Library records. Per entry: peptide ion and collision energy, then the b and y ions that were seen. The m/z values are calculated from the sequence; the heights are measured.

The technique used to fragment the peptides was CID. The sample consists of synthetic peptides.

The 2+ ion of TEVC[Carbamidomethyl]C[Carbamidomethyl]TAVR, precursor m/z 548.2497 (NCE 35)
175.119	60	y1+
231.098	549	b2+
274.187	80	y2+
330.166	170	b3+
345.224	90	y3+
383.670	70	y6++
433.205	629	y7++
446.272	110	y4+
490.197	80	b4+
497.726	30	y8++
606.303	330	y5+
650.227	30	b5+
751.275	30	b6+
766.333	819	y6+
822.312	40	b7+
865.402	999	y7+
921.380	90	b8+

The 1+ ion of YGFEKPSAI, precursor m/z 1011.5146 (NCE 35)
368.160	150	b3+
387.224	90	y4+
497.203	799	b4+
515.319	170	y5+
625.298	430	b5+
644.361	60	y6+
722.351	80	b6+
791.430	110	y7+
809.383	130	b7+
848.451	20	y8+
880.420	999	b8+

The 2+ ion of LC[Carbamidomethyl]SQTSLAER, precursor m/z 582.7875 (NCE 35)
175.119	20	y1+
274.122	290	b2+
304.162	60	y2+
361.154	40	b3+
375.199	140	y3+
488.283	80	y4+
489.213	60	b4+
526.245	200	y9++
575.315	190	y5+
590.260	10	b5+
676.362	230	y6+
677.292	60	b6+
790.376	40	b7+
804.421	120	y7+
861.413	20	b8+
891.453	999	y8+
990.456	30	b9+
1051.484	20	y9+

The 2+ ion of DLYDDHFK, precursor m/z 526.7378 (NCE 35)
229.118	190	b2+
294.181	80	y2+
392.182	30	b3+
412.682	470	y6++
431.240	60	y3+
469.224	240	y7++
507.209	30	b4+
546.267	90	y4+
622.235	20	b5+
661.294	390	y5+
759.294	90	b6+
824.357	999	y6+
906.363	60	b7+

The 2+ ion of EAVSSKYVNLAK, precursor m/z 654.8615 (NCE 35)
201.087	121	b2+
218.150	121	y2+
300.155	61	b3+
331.234	91	y3+
387.187	30	b4+
418.255	61	y7++
432.727	61	b8++
445.277	272	y4+
461.771	61	y8++
474.219	61	b5+
489.748	61	b9++
505.287	666	y9++
544.345	272	y5+
546.290	121	b10++
554.822	999	y10++
581.809	61	b11++
590.340	636	y11++
602.314	91	b6+
707.409	848	y6+
765.378	242	b7+
835.504	394	y7+
864.446	151	b8+
922.536	484	y8+
978.489	121	b9+
1009.568	969	y9+
1091.573	151	b10+
1108.636	151	y10+
1162.610	242	b11+

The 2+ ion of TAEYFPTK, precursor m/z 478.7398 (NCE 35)
147.113	30	y1+
173.092	320	b2+
248.160	10	y2+
302.135	100	b3+
345.213	150	y3+
392.697	40	y6++
428.216	40	y7++
465.198	70	b4+
492.282	160	y4+
612.266	40	b5+
655.345	350	y5+
784.388	999	y6+
810.367	110	b7+
855.425	40	y7+

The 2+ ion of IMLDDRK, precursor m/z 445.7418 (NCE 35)
147.113	79	y1+
245.132	329	b2+
267.138	26	y4++
303.214	223	y2+
323.680	223	y5++
358.216	53	b3+
389.200	302	y6++
418.241	368	y3+
473.243	66	b4+
533.268	342	y4+
588.270	131	b5+
646.352	999	y5+
744.371	66	b6+
777.392	118	y6+

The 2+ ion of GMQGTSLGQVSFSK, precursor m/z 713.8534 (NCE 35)
234.145	80	y2+
317.128	50	b3+
374.149	30	b4+
381.213	220	y3+
468.245	549	y4+
475.197	90	b5+
527.282	40	y10++
562.229	60	b6+
567.314	240	y5+
619.822	549	y12++
675.313	270	b7+
685.343	100	y13++
695.372	480	y6+
732.334	30	b8+
752.394	999	y7+
860.393	170	b9+
865.478	340	y8+
952.510	460	y9+
959.461	350	b10+
1046.494	220	b11+
1053.557	160	y10+
1110.579	509	y11+
1193.562	180	b12+
1238.638	40	y12+
1280.594	50	b13+

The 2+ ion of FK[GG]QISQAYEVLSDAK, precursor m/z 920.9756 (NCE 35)
333.177	60	y3+
381.206	20	y7++
390.214	210	b2+
420.209	140	y4+
462.737	10	y8++
498.256	20	y9++
518.272	190	b3+
533.293	270	y5+
540.777	20	b8++
562.285	20	y10++
605.299	20	b9++
631.356	280	b4+
632.361	260	y6+
654.833	20	b10++
662.343	20	y12++
711.375	20	b11++
718.388	130	b5+
726.372	50	y13++
754.891	30	b12++
761.404	250	y7+
812.404	50	b13++
846.447	200	b6+
847.441	200	y14++
924.467	30	y8+
995.504	370	y9+
1080.547	150	b8+
1123.563	210	y10+
1209.590	210	b9+
1210.595	999	y11+
1308.658	240	b10+
1323.679	370	y12+
1421.742	160	b11+
1451.738	579	y13+
1508.774	30	b12+
1623.801	110	b13+
1693.875	20	y14+
1694.838	40	b14+

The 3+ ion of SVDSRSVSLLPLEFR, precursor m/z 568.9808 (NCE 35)
322.187	40	y2+
331.187	370	y5++
387.729	60	y6++
451.230	50	y3+
466.246	110	b9++
487.787	20	y8++
522.788	789	b10++
627.856	20	b12++
661.367	999	y5+
692.378	30	b13++
731.368	20	b7+
759.917	190	y13++
765.912	10	b14++
774.451	50	y6+
818.400	10	b8+
931.484	100	b9+
974.567	10	y8+
1044.568	120	b10+

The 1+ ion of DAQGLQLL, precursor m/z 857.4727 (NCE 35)
372.151	20	b4+
373.245	40	y3+
485.235	150	b5+
486.329	10	y4+
543.350	30	y5+
613.294	250	b6+
671.409	110	y6+
726.378	999	b7+